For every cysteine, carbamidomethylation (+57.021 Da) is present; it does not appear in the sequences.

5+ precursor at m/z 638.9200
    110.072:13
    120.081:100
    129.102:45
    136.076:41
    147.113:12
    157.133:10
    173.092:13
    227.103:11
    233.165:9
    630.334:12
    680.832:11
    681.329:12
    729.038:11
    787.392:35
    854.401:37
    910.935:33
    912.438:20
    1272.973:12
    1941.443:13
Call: KDPEGLFLQDNIIAEFSVDEKGHMSATAK (tentative)
Neutral mass: 3189.564 Da
What each peak is:
    110.072:13 <H immonium>
    120.081:100 <F immonium>
    129.102:45 <y1-H2O>
    136.076:41 <unassigned>
    147.113:12 <y1>
    157.133:10 <unassigned>
    173.092:13 <internal-AT>
    227.103:11 <b2-NH3>
    233.165:9 <unassigned>
    630.334:12 <unassigned>
    680.832:11 <y13²⁺>
    681.329:12 <y13²⁺ 13C>
    729.038:11 <unassigned>
    787.392:35 <b7>
    854.401:37 <y16²⁺>
    910.935:33 <y17²⁺>
    912.438:20 <unassigned>
    1272.973:12 <unassigned>
    1941.443:13 <unassigned>

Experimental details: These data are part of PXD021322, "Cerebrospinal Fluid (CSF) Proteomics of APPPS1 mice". Organism(s): Mus musculus. The sample: material: cerebrospinal fluid; time: adult. enzyme=trypsin. Instrument = Q Exactive; fragmentation = HCD.